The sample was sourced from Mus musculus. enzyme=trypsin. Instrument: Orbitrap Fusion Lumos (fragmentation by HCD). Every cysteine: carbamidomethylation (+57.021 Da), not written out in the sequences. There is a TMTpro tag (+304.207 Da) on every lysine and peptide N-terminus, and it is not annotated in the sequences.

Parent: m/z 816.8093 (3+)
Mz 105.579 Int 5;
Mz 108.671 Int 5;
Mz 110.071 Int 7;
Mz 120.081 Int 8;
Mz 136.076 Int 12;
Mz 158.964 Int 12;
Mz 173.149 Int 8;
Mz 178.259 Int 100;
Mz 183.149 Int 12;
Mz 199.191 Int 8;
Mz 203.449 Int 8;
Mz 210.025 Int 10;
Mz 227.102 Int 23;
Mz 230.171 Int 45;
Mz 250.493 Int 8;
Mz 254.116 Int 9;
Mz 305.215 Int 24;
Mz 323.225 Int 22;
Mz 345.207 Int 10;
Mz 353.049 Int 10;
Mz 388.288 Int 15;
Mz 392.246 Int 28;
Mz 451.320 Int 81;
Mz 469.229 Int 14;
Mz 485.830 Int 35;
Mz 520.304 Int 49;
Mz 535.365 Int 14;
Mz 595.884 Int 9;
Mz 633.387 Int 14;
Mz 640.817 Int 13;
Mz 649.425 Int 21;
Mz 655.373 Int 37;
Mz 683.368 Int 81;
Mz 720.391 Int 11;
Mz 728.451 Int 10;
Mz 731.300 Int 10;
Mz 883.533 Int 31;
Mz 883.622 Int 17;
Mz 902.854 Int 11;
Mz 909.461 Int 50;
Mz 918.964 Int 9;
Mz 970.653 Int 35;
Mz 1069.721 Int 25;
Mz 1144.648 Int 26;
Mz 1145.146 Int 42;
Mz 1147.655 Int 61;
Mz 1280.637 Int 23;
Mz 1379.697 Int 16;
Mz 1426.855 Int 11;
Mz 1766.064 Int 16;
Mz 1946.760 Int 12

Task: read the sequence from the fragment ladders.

Precursor m/z 816.8093, charge 3+, neutral mass 2447.406 Da.

y ladder, read from the C-terminal end, beginning with water plus a proton (19.018):
y1 451.320: +432.302 = K(+304.21)
y2 883.622: +432.302 = K(+304.21)
y3 970.653: +87.031 = S
y4 1069.721: +99.068 = V
y(n) 1766.064: +696.343 = a stretch of undetermined residues
Gap from the last y ion to MH+: 682.35 = a stretch of undetermined residues

Starting from a proton (1.007), the b series reads from the N-terminus:
b1 392.246: +391.239 = S with the terminal +304.21
b2 520.304: +128.058 = Q
b3 683.368: +163.064 = Y
b5 909.461: +226.093 = a mass that would fit E + P
b(n) 1280.637: +371.176 = a stretch of undetermined residues
b(n) 1379.697: +99.060 = V

These steps get as far as SQY[226.093 Da][371.176 Da]VVSKK, leaving the gaps open.

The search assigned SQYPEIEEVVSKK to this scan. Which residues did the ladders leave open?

226.093 = PE (calculated 226.095)
371.176 = IEE (calculated 371.169)
Whole peptide: calculated 2447.409 Da, measured 2447.406.

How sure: 99%
Matched peaks:
136.08,Imm-Y
227.10,int PE
305.22,cleaved tag
392.25,b1
451.32,y1
469.23,int PEIE
485.83,y3^2
520.30,b2
535.37,y4^2
649.43,y6^2
655.37,a3
683.37,b3
883.53,y10^2
883.62,y2
909.46,b5
970.65,y3
1069.72,y4
1280.64,b8
1379.70,b9
1766.06,y10